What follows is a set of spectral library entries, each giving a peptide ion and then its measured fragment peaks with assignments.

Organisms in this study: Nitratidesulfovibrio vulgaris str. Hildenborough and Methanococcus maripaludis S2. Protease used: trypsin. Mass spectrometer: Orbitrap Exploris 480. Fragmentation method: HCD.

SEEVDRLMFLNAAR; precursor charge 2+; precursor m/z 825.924
102.055 : 62 "imm(E)"
110.072 : 142
120.081 : 280 "imm(F)"
129.103 : 325
136.076 : 147
141.103 : 58
147.114 : 66
158.093 : 102 "y1-NH3"
169.098 : 114
175.120 : 617 "y1"
189.087 : 121 "a2"
201.124 : 63
217.083 : 247 "b2"
229.132 : 89 "y2-NH3"
233.166 : 134
300.165 : 63 "y3-NH3"
317.194 : 62 "y3"
346.126 : 236 "b3"
414.210 : 71 "y4-NH3"
431.242 : 110 "y4"
544.325 : 103 "y5"
546.314 : 1000 "y9²⁺"
653.362 : 291 "y11²⁺"
654.346 : 67
672.324 : 58
691.394 : 160 "y6"
695.838 : 72
703.343 : 60 "b12²⁺"
716.326 : 101 "b6"
717.881 : 450 "y12²⁺"
718.385 : 482 "y12²⁺ isotope"
777.395 : 118
786.909 : 188
803.394 : 70
804.413 : 56
804.907 : 96
805.410 : 136 "y7-NH3"
808.405 : 104
809.397 : 78
810.905 : 75
811.424 : 100
812.384 : 61 "b7-NH3"
816.922 : 174 "precursor-H2O²⁺"
817.413 : 477 "precursor-NH3²⁺"
820.424 : 56
822.431 : 273 "y7"
829.413 : 73 "b7"
935.503 : 332 "y8"
960.451 : 135 "b8"
1064.507 : 83
1074.599 : 97 "y9-NH3"
1107.535 : 136 "b9"
1173.584 : 63
1189.617 : 208 "y10-NH3"
1220.611 : 105 "b10"
1221.598 : 81
1288.686 : 67 "y11-NH3"
1334.659 : 95 "b11"
1390.664 : 95
1405.678 : 65 "b12"
1448.725 : 88 "a13"
1476.741 : 151 "b13"
1477.727 : 177
1494.715 : 57
Confidence in the match: secure, 99%